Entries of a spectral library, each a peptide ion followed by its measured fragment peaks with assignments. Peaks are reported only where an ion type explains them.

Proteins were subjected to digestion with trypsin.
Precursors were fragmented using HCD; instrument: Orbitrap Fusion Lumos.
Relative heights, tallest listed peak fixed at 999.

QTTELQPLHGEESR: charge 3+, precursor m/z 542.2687
(110.071 91) = imm H
(175.118 19) = y(1)
(183.149 20) = internal PL-CO
(185.092 131) = internal TT-H2O
(202.118 61) = a(2)
(203.102 68) = internal TT
(211.144 18) = internal PL
(212.103 60) = b(2)-H2O
(213.087 104) = b(2)-NH3
(230.113 92) = b(2)
(231.097 169) = internal TE
(242.149 119) = internal LQ
(262.150 190) = y(2)
(314.134 46) = b(3)-NH3
(344.181 47) = internal TEL
(357.661 357) = y(6)++
(391.193 43) = y(3)
(414.203 62) = y(7)++
(442.192 57) = b(4)-H2O
(443.176 165) = b(4)-NH3
(453.724 50) = y(8)-H2O++
(462.729 786) = y(8)++
(472.240 21) = internal TELQ
(515.769 46) = b(9)-H2O++
(517.753 293) = y(9)-H2O++
(518.247 498) = y(9)-NH3++
(520.238 36) = y(4)
(526.758 66) = y(9)++
(536.264 999) = parent-H2O+++
(555.275 78) = b(5)-H2O
(577.257 404) = y(5)
(583.301 301) = y(10)++
(638.817 113) = y(11)-H2O++
(647.821 113) = y(11)++
(673.324 37) = b(12)-H2O++
(673.823 39) = b(12)-H2O++ 13C
(683.335 196) = b(6)-H2O
(698.346 273) = y(12)++
(701.342 18) = b(6)
(714.315 381) = y(6)
(748.868 69) = y(13)++
(827.398 50) = y(7)
(893.470 80) = b(8)-H2O
(924.452 642) = y(8)
(1052.505 38) = y(9)
How sure: confident

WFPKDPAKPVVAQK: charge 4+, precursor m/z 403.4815
(120.081 572) = imm F
(129.102 999) = y(1)-H2O
(130.086 155) = y(1)-NH3
(147.113 230) = y(1)
(159.091 427) = imm W
(257.160 33) = y(2)-H2O
(258.144 114) = y(2)-NH3
(275.171 133) = y(2)
(284.124 31) = internal DPA
(296.197 82) = internal PVV
(297.192 155) = internal PAK
(299.171 33) = internal VAQ
(306.160 268) = a(2)
(313.199 106) = y(9)+++
(313.533 117) = y(9)+++ 13C
(321.202 303) = y(6)++
(329.154 300) = b(5)-NH3++
(341.182 289) = internal PKD
(346.208 368) = y(3)
(367.234 41) = internal PVVA
(385.249 83) = y(7)++
(412.220 51) = internal KDPA
(426.591 113) = y(12)+++
(445.276 375) = y(4)
(469.294 390) = y(9)++
(475.610 30) = y(13)+++
(488.249 206) = internal FPKD
(495.290 50) = internal PVVAQ
(509.271 106) = internal PKDPA
(526.809 77) = y(10)++
(544.345 131) = y(5)
(590.857 75) = y(11)++
(592.379 30) = internal PAKPVV
(637.366 83) = internal PKDPAK
(639.376 33) = y(12)++
(641.397 750) = y(6)
(657.299 37) = b(5)-NH3
(769.492 75) = y(7)
(840.531 33) = y(8)
How sure: confident